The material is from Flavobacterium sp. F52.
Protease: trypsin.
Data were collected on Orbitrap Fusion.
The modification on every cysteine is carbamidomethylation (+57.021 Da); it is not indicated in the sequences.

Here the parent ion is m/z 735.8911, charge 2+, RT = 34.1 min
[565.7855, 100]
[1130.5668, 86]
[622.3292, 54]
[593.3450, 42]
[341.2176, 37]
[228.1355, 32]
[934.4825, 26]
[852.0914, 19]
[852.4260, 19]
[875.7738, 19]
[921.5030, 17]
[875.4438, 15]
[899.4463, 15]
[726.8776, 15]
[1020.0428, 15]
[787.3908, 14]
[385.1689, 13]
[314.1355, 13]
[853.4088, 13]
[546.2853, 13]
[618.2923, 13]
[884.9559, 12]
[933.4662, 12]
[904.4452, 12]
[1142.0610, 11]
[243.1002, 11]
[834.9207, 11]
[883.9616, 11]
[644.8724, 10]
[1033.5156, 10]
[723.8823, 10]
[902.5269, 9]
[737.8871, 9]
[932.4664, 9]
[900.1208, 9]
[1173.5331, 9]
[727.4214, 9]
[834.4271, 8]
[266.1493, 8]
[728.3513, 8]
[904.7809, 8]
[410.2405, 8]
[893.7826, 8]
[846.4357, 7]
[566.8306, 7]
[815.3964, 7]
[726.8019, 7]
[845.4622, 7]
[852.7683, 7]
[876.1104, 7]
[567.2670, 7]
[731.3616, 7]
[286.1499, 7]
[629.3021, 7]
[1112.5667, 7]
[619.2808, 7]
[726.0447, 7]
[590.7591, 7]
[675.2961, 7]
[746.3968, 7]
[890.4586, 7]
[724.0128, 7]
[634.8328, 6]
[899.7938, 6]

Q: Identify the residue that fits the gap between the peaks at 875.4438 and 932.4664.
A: Spacing 57.0226 -> glycine (G), residue mass 57.0215.

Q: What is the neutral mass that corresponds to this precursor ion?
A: Result 1469.768 Da; calc: (m/z − 1.00728) × 2.

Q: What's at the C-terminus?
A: K = lysine.

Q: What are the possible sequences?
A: LNLPTGESLIGNDK
Probability correct: 0.99

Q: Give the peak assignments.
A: 565.7855 is y11++, 1130.5668 is y11+, 622.3292 is y12++, 341.2176 is b3+, 228.1355 is b2+, 875.4438 is y8+, 385.1689 is PTGE internal, 546.2853 is y5+, 1033.5156 is y10+, 932.4664 is y9+, 1112.5667 is y11-H2O+, 746.3968 is y7+

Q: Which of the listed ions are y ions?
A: y5, y7, y8, y9, y10, y11 and y12.

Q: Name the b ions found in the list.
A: b2 and b3.

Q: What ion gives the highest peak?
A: That peak, m/z 565.7855, is y11++: the last 11 residues (PTGESLIGNDK), charge 2+.